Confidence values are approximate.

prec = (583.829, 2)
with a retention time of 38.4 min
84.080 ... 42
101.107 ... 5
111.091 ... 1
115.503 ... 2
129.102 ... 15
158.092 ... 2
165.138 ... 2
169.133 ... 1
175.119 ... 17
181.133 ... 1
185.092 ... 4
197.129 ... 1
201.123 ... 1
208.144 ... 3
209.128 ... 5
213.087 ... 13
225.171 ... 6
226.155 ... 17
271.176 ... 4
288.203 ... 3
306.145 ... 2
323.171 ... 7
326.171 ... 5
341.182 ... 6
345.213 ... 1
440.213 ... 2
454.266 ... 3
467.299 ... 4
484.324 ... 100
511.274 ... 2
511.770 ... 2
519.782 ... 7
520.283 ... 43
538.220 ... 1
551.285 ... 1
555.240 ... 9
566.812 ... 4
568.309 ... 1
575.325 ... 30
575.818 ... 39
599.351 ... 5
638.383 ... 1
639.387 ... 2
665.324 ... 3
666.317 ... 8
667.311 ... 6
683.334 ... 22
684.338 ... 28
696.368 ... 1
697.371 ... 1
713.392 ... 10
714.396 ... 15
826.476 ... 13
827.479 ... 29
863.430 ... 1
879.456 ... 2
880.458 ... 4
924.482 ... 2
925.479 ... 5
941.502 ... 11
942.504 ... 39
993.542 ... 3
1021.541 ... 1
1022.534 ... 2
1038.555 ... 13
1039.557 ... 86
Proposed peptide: KPDLNDPVLR
Match confidence: 0.99
PTMs: none
Matched intensity: 47%
Backbone bonds with an ion: 8 of 9
Protein: Cytochrome b6-f complex subunit 4 (petD, P56774)
Residues: 6-15
Taxon: Arabidopsis thaliana
Matched peaks:
175.12,y1
288.20,y2
484.32,y4
599.35,y5
713.39,y6
826.48,y7
941.50,y8
1038.56,y9
519.78,y9^2
226.16,b2
341.18,b3
454.27,b4
568.31,b5
683.33,b6
879.46,b8
158.09,y1-17
271.18,y2-17
467.30,y4-17
696.37,y6-17
924.48,y8-17
511.27,y9-17^2
208.14,b2-18
209.13,b2-17
323.17,b3-18
551.29,b5-17
665.32,b6-18
101.11,a1
169.13,internal PV-28
185.09,internal PD-28
197.13,internal PV
213.09,internal PD
326.17,internal PDL
440.21,internal PDLN
555.24,internal PDLND
84.08,imm. K-17

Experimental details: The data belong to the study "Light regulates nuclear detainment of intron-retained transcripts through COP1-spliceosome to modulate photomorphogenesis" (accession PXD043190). Source organism: Arabidopsis thaliana. Sample details: genotype: DCS2 overexpression (YFP tag); treatment: immunoprecipitation bait DCS2 (YFP tag). Digest: trypsin. Acquisition details: instrument Orbitrap Fusion, fragmentation HCD.